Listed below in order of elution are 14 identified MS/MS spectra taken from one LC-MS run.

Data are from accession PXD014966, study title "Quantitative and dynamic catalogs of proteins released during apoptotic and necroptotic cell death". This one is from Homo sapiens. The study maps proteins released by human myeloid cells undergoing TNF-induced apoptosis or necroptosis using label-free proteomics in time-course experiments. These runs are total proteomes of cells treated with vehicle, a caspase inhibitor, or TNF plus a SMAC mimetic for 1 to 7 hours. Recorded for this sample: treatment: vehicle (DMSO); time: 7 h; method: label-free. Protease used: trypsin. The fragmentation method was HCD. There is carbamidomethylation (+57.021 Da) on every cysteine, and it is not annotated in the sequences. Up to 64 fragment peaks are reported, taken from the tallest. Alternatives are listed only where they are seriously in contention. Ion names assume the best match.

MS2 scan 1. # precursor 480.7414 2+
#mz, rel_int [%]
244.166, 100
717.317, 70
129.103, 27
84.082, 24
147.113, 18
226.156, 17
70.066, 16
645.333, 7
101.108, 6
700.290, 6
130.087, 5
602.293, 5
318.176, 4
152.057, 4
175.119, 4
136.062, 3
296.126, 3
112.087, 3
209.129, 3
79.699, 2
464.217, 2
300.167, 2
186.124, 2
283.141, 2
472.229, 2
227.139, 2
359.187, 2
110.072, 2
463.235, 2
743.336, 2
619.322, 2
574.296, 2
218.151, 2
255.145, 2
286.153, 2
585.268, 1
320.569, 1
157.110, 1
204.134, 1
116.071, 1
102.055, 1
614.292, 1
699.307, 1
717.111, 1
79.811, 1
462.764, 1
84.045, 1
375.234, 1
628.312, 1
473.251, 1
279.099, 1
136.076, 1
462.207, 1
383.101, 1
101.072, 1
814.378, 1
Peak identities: y1 at 147.113; y2 at 244.166; y3 at 359.187; b4 at 473.251; b5 at 602.293; b6 at 717.317; b7 at 814.378; y1-H2O at 129.103; y1-NH3 at 130.087; y2-H2O at 226.156; y2-NH3 at 227.139; b5-NH3 at 585.268; b6-H2O at 699.307; b6-NH3 at 700.290; a5 at 574.296; parent-NH3^2 at 472.229; imm(P) at 70.066; imm(E-H2O) at 84.045; imm(K-NH3) at 84.082; imm(Q) at 101.072; imm(K) at 101.108; imm(E) at 102.055; imm(R-NH3) at 112.087
Peptide: RTSQEDPK
P(correct): 0.90
Not ruled out: nothing close
Protein match: Condensin complex subunit 1 (NCAPD2, Q15021)

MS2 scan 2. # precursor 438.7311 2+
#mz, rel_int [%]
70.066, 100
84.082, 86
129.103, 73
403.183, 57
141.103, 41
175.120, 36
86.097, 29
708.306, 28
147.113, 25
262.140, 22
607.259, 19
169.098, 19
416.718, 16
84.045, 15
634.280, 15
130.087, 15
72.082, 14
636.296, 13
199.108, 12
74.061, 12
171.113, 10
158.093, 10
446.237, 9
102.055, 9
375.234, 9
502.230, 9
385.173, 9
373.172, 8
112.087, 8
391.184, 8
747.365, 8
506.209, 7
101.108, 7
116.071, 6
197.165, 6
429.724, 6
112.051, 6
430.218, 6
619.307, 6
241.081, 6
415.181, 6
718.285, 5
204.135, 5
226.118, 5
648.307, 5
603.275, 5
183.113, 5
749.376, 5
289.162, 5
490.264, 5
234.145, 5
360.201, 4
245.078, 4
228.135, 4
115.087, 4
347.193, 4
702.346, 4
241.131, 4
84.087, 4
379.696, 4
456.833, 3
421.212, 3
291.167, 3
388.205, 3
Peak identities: y1 at 175.120; y3 at 375.234; y4 at 490.264; y5 at 619.307; y6^2 at 388.205; b4 at 502.230; b5 at 603.275; b6 at 702.346; y1-NH3 at 158.093; y6-NH3^2 at 379.696; b2-NH3 at 241.131; a1 at 74.061; parent-H2O^2 at 429.724; parent-NH3^2 at 430.218; imm(V) at 72.082; imm(E-H2O) at 84.045; imm(E) at 102.055; imm(R-NH3) at 112.087
Peptide: TREDTVR
P(correct): 0.90
Not ruled out: nothing close
Another precursor seems to contribute: APTTDEDK, 2+, precursor 438.70. Ions: y1 at 147.113; b2 at 169.098; y2 at 262.140; y3 at 391.184; y4 at 506.209; y5 at 607.259; y6 at 708.306

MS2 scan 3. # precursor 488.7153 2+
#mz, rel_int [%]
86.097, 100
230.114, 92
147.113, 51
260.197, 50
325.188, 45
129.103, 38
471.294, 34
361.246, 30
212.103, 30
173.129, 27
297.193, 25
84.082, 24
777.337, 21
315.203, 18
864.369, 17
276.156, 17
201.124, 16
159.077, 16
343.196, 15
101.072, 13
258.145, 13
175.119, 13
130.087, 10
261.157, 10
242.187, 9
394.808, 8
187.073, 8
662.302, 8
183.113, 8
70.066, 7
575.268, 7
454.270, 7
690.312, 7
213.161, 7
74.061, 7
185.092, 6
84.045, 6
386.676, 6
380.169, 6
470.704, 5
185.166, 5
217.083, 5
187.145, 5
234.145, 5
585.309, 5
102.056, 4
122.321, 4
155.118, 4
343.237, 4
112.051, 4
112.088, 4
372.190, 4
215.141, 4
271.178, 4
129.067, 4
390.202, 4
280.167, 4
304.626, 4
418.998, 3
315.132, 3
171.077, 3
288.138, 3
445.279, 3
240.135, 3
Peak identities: y1 at 147.113; y2 at 234.145; y5 at 575.268; y5^2 at 288.138; y6 at 662.302; b2 at 187.073; b3 at 315.132; y1-H2O at 129.103; y1-NH3 at 130.087; y7-H2O^2 at 386.676; a2 at 159.077; imm(P) at 70.066; imm(E-H2O) at 84.045; imm(K-NH3) at 84.082; imm(Q) at 101.072; imm(E) at 102.056
Peptide: DAQSPDESK
P(correct): 0.90
Not ruled out: nothing close
Protein match: Sister chromatid cohesion protein PDS5 homolog A (PDS5A, Q29RF7)
Another precursor seems to contribute: LSSGNEENK, 2+, precursor 489.23. Ions: b2 at 201.124; y2 at 261.157; y3 at 390.202; y6 at 690.312; y7 at 777.337; y8 at 864.369

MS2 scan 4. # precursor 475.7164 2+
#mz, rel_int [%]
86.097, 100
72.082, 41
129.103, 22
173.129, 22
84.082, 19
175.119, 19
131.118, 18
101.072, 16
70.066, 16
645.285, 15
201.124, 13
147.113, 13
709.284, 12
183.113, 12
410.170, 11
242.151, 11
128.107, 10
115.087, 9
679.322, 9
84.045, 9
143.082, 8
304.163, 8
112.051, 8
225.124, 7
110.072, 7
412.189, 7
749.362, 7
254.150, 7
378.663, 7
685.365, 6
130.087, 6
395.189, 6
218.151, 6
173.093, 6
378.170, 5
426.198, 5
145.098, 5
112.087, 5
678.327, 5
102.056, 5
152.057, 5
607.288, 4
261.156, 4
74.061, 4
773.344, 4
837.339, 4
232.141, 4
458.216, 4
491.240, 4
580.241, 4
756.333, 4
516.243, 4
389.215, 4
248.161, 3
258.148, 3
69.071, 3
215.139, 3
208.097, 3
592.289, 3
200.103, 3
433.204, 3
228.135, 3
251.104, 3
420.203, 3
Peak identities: y1 at 175.119; y2 at 304.163; y3 at 433.204; y4 at 580.241; y5 at 709.284; y6 at 837.339; b2 at 242.151; y4-CH4SO at 516.243; y5-CH4SO at 645.285; y6-CH4SO at 773.344; y6-H2O^2 at 410.170; b2-NH3 at 225.124; imm(E-H2O) at 84.045; imm(L/I) at 86.097; imm(Q) at 101.072; imm(E) at 102.056; imm(R-NH3) at 112.087
Peptide: IQEM[Oxidation]EER
P(correct): 0.99
Not ruled out: nothing close
Protein match: Formin-binding protein 1 (FNBP1, Q96RU3)

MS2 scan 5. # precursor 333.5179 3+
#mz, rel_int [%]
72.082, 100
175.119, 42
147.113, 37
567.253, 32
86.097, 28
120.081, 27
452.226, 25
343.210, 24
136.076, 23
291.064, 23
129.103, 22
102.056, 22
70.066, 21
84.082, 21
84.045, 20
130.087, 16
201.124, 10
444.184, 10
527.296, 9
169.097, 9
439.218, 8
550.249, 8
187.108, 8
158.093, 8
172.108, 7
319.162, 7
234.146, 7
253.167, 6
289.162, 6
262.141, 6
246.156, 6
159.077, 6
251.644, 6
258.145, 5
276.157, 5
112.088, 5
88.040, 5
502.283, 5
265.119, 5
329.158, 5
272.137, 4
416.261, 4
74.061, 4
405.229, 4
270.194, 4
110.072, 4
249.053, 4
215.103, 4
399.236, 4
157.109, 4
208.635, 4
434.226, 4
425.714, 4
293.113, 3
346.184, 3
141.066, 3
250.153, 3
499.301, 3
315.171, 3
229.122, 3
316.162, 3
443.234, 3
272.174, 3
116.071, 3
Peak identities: y1 at 175.119; y2 at 246.156; y3 at 343.210; y3^2 at 172.108; y7^2 at 443.234; b2 at 270.194; b3 at 399.236; b4 at 527.296; y1-H2O at 157.109; y1-NH3 at 158.093; y7-H2O^2 at 434.226; b2-NH3 at 253.167; a4 at 499.301; imm(P) at 70.066; imm(E-H2O) at 84.045; imm(L/I) at 86.097; imm(E) at 102.056; imm(R-NH3) at 112.088
Peptide: IREQEPAR
P(correct): 0.99
Not ruled out: nothing close
Protein match: Proliferation marker protein Ki-67 (MKI67, P46013)

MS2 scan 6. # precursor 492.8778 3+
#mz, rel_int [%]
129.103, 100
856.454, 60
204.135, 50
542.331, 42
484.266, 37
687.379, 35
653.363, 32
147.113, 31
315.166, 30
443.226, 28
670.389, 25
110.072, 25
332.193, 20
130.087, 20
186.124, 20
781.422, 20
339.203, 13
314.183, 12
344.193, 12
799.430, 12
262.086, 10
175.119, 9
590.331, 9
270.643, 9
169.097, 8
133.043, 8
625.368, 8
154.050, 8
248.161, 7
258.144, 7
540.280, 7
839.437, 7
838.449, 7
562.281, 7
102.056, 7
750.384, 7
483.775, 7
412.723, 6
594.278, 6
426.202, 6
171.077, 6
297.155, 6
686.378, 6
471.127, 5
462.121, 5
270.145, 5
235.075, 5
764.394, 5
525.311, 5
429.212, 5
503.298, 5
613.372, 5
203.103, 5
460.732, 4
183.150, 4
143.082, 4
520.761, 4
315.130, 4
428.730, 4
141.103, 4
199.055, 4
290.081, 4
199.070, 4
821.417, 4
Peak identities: y1 at 175.119; y4 at 503.298; y5 at 590.331; y6 at 687.379; y6^2 at 344.193; y7^2 at 412.723; y9^2 at 520.761; y10^2 at 594.278; b2 at 290.081; y10-CH4SO^2 at 562.281; a1 at 133.043; a2 at 262.086; imm(E) at 102.056; imm(H) at 110.072
Peptide: CEM[Oxidation]SEHPSQTVR
P(correct): 0.99
Not ruled out: nothing close
Protein match: Leucine-rich repeat flightless-interacting protein 1 (LRRFIP1, Q32MZ4)
Another precursor seems to contribute: KGEGAPIQGK, 2+, precursor 492.78. Ions: y1 at 147.113; b2 at 186.124; y2 at 204.135; b3 at 315.166; y3 at 332.193; b5 at 443.226; b6 at 540.280; y5 at 542.331; y6 at 613.372; b7 at 653.363; y7 at 670.389; b8 at 781.422; y8 at 799.430; b9 at 838.449; y9 at 856.454

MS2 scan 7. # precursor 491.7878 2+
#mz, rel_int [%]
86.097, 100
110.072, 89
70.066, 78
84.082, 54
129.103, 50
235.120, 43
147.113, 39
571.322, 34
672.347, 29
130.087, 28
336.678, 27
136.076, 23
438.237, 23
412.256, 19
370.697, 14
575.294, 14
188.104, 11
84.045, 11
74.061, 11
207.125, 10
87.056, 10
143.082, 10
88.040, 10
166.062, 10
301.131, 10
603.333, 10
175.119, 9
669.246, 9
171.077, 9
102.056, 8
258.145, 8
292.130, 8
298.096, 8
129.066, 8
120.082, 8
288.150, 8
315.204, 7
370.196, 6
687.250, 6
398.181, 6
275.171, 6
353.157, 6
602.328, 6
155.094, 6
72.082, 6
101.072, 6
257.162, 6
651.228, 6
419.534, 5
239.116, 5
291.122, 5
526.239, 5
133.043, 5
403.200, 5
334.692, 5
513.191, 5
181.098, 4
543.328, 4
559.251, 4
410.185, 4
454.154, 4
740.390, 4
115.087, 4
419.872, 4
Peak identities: y1 at 147.113; y3 at 315.204; y4 at 412.256; b5 at 571.322; b6^2 at 334.692; y1-H2O at 129.103; y1-NH3 at 130.087; a5 at 543.328; imm(P) at 70.066; imm(T) at 74.061; imm(E-H2O) at 84.045; imm(K-NH3) at 84.082; imm(L/I) at 86.097; imm(E) at 102.056
Peptide: RTLAEPPAK
P(correct): 0.90
Not ruled out: nothing close
Protein match: Nucleolar protein 6 (NOL6, Q9H6R4)

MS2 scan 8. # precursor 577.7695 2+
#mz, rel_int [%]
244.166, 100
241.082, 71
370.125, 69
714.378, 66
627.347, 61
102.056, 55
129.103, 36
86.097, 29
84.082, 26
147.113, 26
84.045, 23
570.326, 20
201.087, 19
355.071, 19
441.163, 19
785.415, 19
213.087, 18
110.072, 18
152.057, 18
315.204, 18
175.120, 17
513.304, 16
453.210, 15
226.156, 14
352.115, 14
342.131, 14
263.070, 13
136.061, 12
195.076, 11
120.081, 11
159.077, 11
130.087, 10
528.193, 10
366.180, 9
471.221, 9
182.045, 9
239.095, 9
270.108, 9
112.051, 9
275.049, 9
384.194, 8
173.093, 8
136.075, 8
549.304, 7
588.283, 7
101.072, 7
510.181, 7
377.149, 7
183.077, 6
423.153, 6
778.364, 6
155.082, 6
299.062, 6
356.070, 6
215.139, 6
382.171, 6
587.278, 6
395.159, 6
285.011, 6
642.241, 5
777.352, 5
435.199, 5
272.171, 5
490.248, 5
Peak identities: y1 at 147.113; y2 at 244.166; y3 at 315.204; y5 at 513.304; y6 at 570.326; y7 at 627.347; y8 at 714.378; y9 at 785.415; b2 at 241.082; b3 at 370.125; b4 at 441.163; b5 at 528.193; b7 at 642.241; y1-H2O at 129.103; y1-NH3 at 130.087; y2-H2O at 226.156; b3-H2O at 352.115; b4-H2O at 423.153; b5-H2O at 510.181; a1 at 84.045; a2 at 213.087; a3 at 342.131; int. GP at 155.082; int. AS at 159.077; int. TA at 173.093; int. EA-H2O at 183.077; int. EA at 201.087; imm(K-NH3) at 84.082; imm(Q) at 101.072; imm(E) at 102.056
Peptide: [Gln->pyro-Glu]-QEEASGGPTAPK
P(correct): 0.99
Not ruled out: nothing close
Protein match: Vasodilator-stimulated phosphoprotein (VASP, P50552)

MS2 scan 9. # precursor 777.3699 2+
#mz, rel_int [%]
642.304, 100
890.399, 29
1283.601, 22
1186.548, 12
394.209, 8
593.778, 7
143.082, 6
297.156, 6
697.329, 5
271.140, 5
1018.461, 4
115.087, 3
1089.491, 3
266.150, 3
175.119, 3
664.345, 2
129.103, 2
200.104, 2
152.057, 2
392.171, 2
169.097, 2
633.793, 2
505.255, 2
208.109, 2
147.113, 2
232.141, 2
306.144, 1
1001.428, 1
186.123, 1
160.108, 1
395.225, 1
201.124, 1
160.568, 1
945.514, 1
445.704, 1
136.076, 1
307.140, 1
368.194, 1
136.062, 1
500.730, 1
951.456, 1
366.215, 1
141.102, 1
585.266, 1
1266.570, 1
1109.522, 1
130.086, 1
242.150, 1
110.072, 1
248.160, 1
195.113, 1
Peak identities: y1 at 175.119; y2 at 232.141; y3 at 392.171; y4 at 505.255; y7 at 890.399; y7^2 at 445.704; y8 at 1018.461; y9 at 1089.491; y10 at 1186.548; y10^2 at 593.778; y11 at 1283.601; y11^2 at 642.304; b2 at 143.082; b3 at 271.140; b4 at 368.194; b7 at 664.345; y8-NH3 at 1001.428; y10-NH3^2 at 585.266; y11-NH3 at 1266.570; y11-NH3^2 at 633.793; a2 at 115.087; int. PA-CO at 141.102; int. PA at 169.097; int. PP at 195.113; int. AQ at 200.104; int. QL at 242.150; int. PPA at 266.150; int. AQP at 297.156; int. AQPP at 394.209
Peptide: AAQPPAQPCQLCGR
P(correct): 0.99
Not ruled out: nothing close
Protein match: Zinc finger protein 428 (ZNF428, Q96B54)

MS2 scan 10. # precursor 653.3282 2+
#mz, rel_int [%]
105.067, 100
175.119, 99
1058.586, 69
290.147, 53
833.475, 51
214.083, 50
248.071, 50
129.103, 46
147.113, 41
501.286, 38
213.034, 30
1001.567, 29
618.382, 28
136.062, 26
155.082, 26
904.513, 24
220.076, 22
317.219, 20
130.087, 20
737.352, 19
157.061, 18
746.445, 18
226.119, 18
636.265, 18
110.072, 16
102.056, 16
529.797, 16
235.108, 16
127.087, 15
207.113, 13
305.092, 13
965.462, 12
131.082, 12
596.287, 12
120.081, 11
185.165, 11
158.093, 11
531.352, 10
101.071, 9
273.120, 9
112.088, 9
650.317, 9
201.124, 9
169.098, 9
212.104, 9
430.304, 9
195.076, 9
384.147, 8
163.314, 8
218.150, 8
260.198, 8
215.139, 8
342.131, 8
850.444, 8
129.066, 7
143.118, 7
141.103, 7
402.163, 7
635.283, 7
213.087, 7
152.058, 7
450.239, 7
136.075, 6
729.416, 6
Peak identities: y1 at 147.113; y2 at 260.198; y3 at 317.219; y4 at 430.304; y5 at 531.352; y6 at 618.382; y7 at 746.445; y8 at 833.475; y9 at 904.513; y10 at 1001.567; y10^2 at 501.286; y11 at 1058.586; y11^2 at 529.797; b2 at 248.071; b3 at 305.092; y1-H2O at 129.103; y1-NH3 at 130.087; y7-NH3 at 729.416; a2 at 220.076; int. GPA at 226.119; imm(Q) at 101.071
Peptide: SCGPASQSTLGLK
P(correct): 0.99
Not ruled out: nothing close
Protein match: Nucleolar and spindle-associated protein 1 (NUSAP1, Q9BXS6)

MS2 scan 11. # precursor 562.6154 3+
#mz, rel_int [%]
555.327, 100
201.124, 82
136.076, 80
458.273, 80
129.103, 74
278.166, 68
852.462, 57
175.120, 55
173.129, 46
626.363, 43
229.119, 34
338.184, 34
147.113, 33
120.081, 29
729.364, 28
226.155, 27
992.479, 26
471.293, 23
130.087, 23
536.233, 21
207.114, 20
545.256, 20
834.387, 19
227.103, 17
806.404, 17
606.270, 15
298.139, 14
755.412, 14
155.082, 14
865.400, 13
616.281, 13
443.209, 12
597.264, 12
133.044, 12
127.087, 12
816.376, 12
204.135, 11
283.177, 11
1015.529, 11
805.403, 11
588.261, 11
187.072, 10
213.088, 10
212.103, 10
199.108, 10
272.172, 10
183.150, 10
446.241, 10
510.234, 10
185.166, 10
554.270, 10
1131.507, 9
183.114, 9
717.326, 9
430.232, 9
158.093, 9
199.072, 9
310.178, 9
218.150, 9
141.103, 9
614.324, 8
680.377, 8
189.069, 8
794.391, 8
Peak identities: y1 at 175.120; y4 at 458.273; y5 at 555.327; y5^2 at 278.166; y6 at 626.363; y7 at 755.412; y8 at 852.462; y9 at 1015.529; y13^2 at 729.364; b2 at 229.119; b7 at 834.387; b10 at 1131.507; y1-NH3 at 158.093; b7-H2O at 816.376; b11-NH3^2 at 606.270; a2 at 201.124; int. GP-CO at 127.087; int. GP at 155.082; int. PE-CO at 199.108; int. PK at 226.155; int. PE at 227.103; int. GPK at 283.177; int. PEA at 298.139; int. CGPK at 443.209; int. GPKY at 446.241; imm(C(cam)) at 133.044; imm(Y) at 136.076
Peptide: VECGPKYPEAPPSVR
P(correct): 0.99
Not ruled out: nothing close
Protein match: Ubiquitin-conjugating enzyme E2 variant 2 (UBE2V2, Q15819)

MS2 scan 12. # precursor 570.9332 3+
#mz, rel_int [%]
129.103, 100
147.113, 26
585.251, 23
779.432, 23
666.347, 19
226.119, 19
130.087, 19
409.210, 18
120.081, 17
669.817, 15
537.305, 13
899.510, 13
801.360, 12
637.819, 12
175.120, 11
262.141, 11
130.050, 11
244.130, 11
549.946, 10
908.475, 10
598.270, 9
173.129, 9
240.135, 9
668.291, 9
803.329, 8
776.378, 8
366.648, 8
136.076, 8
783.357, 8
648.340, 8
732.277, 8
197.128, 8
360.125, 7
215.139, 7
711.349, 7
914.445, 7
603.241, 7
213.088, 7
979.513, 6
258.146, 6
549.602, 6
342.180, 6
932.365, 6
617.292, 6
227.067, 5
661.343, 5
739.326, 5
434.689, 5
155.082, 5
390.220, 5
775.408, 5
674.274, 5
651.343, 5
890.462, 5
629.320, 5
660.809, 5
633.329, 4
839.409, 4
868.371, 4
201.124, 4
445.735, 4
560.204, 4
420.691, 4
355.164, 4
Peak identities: y1 at 147.113; y2 at 262.141; y3 at 409.210; y4 at 537.305; y5 at 666.347; y6 at 779.432; y6^2 at 390.220; y7 at 908.475; y8 at 979.513; y11^2 at 669.817; b1 at 130.050; b5 at 585.251; b6^2 at 366.648; b7 at 803.329; b8 at 932.365; y1-H2O at 129.103; y1-NH3 at 130.087; y2-H2O at 244.130; y5-H2O at 648.340; y7-H2O at 890.462; y7-H2O^2 at 445.735; y11-CH4SO^2 at 637.819; y11-H2O^2 at 660.809; b2-H2O at 227.067; b3-H2O at 355.164; b6-CH4SO at 668.291; b7-CH4SO at 739.326; b8-CH4SO at 868.371; parent-CH4SO^3 at 549.602; int. PD at 213.088; int. EK-H2O at 240.135; int. EK at 258.146; int. PDM[Oxidation] at 360.125; int. PDM[Oxidation]AE at 560.204; imm(F) at 120.081
Peptide: [Acetyl]-SDKPDM[Oxidation]AEIEKFDK
P(correct): 0.99
Not ruled out: nothing close
Protein match: Thymosin beta-4 (TMSB4X, P62328)

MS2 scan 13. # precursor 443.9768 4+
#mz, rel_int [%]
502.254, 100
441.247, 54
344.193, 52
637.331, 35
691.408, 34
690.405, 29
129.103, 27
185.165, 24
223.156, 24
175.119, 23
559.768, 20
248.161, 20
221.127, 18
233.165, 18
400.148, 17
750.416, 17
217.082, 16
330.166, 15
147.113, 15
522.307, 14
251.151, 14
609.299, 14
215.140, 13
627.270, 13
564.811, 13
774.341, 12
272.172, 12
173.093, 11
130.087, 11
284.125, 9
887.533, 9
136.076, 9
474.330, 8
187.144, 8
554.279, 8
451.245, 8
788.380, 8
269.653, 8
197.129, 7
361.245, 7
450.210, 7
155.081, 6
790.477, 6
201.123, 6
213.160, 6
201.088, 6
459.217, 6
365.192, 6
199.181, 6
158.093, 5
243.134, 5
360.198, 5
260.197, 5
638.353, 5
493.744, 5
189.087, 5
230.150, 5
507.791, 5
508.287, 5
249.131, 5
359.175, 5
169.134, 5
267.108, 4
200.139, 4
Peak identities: y1 at 175.119; y3 at 360.198; y4^2 at 249.131; y5 at 554.279; y6^2 at 359.175; y7 at 788.380; y8^2 at 459.217; b2 at 230.150; y1-NH3 at 158.093; y8-H2O^2 at 450.210; imm(Y) at 136.076
Peptide: TKPADMVIEAYGHGQR
P(correct): 0.90
Not ruled out: nothing close
Protein match: Pyridoxal phosphate homeostasis protein (PLPBP, O94903)

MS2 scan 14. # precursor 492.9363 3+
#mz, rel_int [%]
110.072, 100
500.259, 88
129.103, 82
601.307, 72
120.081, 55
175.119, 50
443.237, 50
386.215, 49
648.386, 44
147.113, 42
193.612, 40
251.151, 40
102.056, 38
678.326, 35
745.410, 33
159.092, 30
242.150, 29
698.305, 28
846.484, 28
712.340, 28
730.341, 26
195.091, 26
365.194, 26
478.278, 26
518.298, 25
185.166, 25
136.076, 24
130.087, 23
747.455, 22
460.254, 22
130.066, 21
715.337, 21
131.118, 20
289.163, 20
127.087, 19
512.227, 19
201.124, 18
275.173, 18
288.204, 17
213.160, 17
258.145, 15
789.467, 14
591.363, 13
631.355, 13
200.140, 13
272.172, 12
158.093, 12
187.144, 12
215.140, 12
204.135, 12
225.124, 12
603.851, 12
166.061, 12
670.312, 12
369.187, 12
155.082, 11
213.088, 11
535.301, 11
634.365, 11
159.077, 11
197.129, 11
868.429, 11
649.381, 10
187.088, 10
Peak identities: y1 at 175.119; y3 at 289.163; y4 at 386.215; y4^2 at 193.612; y5 at 443.237; y6 at 500.259; y7 at 601.307; b2 at 251.151; b3 at 365.194; b4 at 478.278; b5 at 591.363; b6 at 648.386; b7 at 747.455; y1-NH3 at 158.093; y4-NH3 at 369.187; y8-H2O at 712.340; y10-H2O at 868.429; b6-NH3 at 631.355; int. GP-CO at 127.087; int. GP at 155.082; int. TG at 159.077; imm(E) at 102.056; imm(H) at 110.072
Peptide: LHNILGVETGGPGGR
P(correct): 0.99
Not ruled out: nothing close
Protein match: Dual specificity tyrosine-phosphorylation-regulated kinase 1A (DYRK1A, Q13627)
Another precursor seems to contribute: HYGPGWVSMANAGK, 3+, precursor 492.23. Ions: y1 at 147.113; y2 at 204.135; y3 at 275.173; y5 at 460.254; b5 at 512.227; y7 at 678.326; b6 at 698.305